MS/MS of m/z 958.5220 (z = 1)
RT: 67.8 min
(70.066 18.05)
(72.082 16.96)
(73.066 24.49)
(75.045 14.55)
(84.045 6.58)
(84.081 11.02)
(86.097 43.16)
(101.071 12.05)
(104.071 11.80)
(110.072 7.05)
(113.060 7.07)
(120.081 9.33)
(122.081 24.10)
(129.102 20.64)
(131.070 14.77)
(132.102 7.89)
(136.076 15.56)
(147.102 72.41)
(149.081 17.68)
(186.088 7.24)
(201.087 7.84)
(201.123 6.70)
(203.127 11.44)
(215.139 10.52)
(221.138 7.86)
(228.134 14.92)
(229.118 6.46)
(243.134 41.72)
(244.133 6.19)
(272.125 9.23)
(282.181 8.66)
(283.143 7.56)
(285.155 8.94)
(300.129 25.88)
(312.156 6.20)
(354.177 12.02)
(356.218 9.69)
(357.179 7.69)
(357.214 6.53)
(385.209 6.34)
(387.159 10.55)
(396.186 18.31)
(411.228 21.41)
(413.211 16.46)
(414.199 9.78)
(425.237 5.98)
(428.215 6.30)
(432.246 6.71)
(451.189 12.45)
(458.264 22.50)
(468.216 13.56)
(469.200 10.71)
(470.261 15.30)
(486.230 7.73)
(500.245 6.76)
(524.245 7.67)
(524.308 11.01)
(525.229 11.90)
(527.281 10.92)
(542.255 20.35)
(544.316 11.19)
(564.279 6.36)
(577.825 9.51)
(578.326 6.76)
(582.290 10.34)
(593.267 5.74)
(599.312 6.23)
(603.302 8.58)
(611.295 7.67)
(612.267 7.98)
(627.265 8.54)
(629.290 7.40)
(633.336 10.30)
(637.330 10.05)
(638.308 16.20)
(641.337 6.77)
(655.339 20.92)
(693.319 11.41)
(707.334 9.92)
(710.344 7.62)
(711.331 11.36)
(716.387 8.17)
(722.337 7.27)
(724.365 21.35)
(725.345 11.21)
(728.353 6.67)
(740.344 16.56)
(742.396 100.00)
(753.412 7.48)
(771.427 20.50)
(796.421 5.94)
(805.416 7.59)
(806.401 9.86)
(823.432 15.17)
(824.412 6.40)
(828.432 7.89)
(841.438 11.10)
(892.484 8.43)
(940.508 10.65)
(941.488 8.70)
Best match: IEINGQSVV
Confidence in the match: 99%
Also possible: -
Mods: none | Calculated monoisotopic mass: 957.5131 Da | Explained intensity: 30% | Cleavages seen: 6 of 8 | Precursor neutral mass: 957.515 Da | Stretches of unproven order: I1-E2, S7-V8
Fragment annotation:
* 86.097 = imm L/I
* 243.134 = b(2)
* 300.129 = int. NGQ
* 724.365 = b(7)-H2O
* 655.339 = b(6)
* 72.082 = imm V
* 413.211 = int. INGQ
* 638.308 = b(6)-NH3
* 470.261 = b(4)
* 823.432 = b(8)-H2O
* 101.071 = imm Q
* 725.345 = b(7)-NH3
* 841.438 = b(8)
* 527.281 = b(5)
* 940.508 = parent-H2O
* 387.159 = int. NGQS
* 215.139 = a(2)
* 637.330 = b(6)-H2O
* 414.199 = int. EING
* 356.218 = b(3)
* 285.155 = int. ING
* 941.488 = parent-NH3
* 603.302 = y(6)
* 716.387 = y(7)
* 357.179 = int. EIN
* 432.246 = y(4)
* 84.045 = imm E-H2O
* 824.412 = b(8)-NH3

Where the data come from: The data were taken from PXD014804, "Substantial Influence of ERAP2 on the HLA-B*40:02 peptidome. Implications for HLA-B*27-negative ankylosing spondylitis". Origin (species): Homo sapiens. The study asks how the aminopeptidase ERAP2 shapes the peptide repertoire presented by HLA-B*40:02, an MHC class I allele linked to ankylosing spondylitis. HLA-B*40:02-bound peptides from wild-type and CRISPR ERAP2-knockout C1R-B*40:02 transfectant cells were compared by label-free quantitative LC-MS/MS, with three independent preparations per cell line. Recorded for this sample: strain: HMy2.C1R transfected with HLA-B*40:02; material: B lymphoblastoid cells; extract: HLA class I-bound peptides (W6/32 immunoaffinity, acid elution). Digestion: none; peptides measured without protease treatment. Instrument used: Q Exactive. Fragmentation used: HCD.